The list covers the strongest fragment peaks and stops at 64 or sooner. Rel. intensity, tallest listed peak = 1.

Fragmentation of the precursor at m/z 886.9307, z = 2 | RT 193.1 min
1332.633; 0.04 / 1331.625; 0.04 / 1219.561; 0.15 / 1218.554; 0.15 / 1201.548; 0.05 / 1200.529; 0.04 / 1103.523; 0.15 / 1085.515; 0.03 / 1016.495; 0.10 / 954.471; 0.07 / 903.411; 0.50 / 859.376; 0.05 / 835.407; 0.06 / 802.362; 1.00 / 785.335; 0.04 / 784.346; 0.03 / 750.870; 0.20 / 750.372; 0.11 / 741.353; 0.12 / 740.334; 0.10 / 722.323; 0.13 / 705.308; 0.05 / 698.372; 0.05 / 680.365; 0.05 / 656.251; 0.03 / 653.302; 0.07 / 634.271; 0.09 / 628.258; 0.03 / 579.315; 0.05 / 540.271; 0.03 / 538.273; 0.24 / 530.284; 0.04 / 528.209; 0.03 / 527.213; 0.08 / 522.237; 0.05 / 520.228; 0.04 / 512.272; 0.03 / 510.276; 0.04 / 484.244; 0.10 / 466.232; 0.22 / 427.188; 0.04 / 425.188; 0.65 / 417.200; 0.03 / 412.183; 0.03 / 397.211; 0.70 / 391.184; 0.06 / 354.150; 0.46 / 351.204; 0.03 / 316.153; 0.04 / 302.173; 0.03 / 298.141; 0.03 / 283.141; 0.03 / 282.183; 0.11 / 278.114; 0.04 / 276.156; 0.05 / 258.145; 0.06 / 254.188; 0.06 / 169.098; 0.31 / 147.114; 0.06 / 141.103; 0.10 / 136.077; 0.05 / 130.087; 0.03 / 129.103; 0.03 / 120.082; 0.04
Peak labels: 129.103 [y1-H2O], 130.087 [y1-NH3], 147.114 [y1], 258.145 [y2-H2O], 276.156 [y2], 282.183 [internal IPA], 283.141 [internal PAN], 298.141 [internal LDS-H2O], 302.173 [internal SLT], 316.153 [internal LDS], 391.184 [y3], 397.211 [internal PALD], 412.183 [internal PANE], 417.200 [internal DSLT], 484.244 [internal PALDS], 520.228 [y4], 527.213 [internal PANED], 634.271 [y5], 656.251 [internal PANEDQ[+0.9840]], 705.308 [y6], 750.372 [y14^2], 750.870 [y14^2 iso1], 784.346 [y7-H2O], 785.335 [y7-NH3], 802.362 [y7], 903.411 [y8], 1016.495 [y9], 1085.515 [y10-H2O], 1103.523 [y10], 1218.554 [y11], 1219.561 [y11 iso1]
Assignment: C[+57.0215]IPALDSLTPANEDQ[+0.9840]K - firm
Formula: C74H121N19O29S
Theoretical neutral mass: 1771.8298 Da
Precursor error: +9.6 ppm
Explained intensity: 55%
Bonds covered: 12 of 15
Protein: 60 kDa heat shock protein, mitochondrial (HSPD1, P10809)
Protein positions: 447-462
Precursor neutral mass: 1771.847 Da
Stretches of unproven order: C1-I2, P3-L5

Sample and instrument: This sample is of Homo sapiens origin. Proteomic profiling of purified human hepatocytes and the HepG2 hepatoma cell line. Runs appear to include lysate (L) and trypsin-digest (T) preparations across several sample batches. The sample: method: Q Exactive, LC-MS/MS. Digestion of the proteins employed trypsin. The fragmentation method was HCD.